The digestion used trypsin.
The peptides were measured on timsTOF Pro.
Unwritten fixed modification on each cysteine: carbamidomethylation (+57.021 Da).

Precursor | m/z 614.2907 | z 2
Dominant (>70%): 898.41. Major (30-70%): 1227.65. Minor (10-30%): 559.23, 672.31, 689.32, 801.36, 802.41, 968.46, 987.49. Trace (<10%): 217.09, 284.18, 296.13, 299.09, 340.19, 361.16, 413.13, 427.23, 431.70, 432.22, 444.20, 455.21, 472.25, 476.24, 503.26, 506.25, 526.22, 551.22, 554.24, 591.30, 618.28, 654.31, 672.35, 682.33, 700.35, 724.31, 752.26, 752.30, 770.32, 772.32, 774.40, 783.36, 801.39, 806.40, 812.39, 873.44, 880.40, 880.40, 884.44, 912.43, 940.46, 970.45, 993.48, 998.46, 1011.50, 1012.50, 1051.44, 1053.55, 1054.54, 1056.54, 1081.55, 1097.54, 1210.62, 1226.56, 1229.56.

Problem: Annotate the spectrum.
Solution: 284.18 is y2 +HK, 444.20 is y3 +C, 559.23 is y4 +D, 672.31 is y5 +I, 801.36 is y6 +E, 898.41 is y7 +P, 1011.50 is y8 +L, 506.25 is y8++, 654.31 is y5-H2O, 880.40 is y7-H2O, 993.48 is y8-H2O, 340.19 is internal ELP, 413.13 is internal DCH, 455.21 is internal PEID, 752.30 is internal PEIDCH, 1012.50 is y8 13C

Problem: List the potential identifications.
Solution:
#1 SELPEIDCHK (confident)

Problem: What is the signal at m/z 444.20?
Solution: m/z 444.20 is identified as y3, representing the last 3 residues (CHK), charge 1+.

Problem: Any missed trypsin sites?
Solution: The peptide contains none.

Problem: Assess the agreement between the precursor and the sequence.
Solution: From the calculated m/z, 614.2873, an error of +5.5 ppm follows.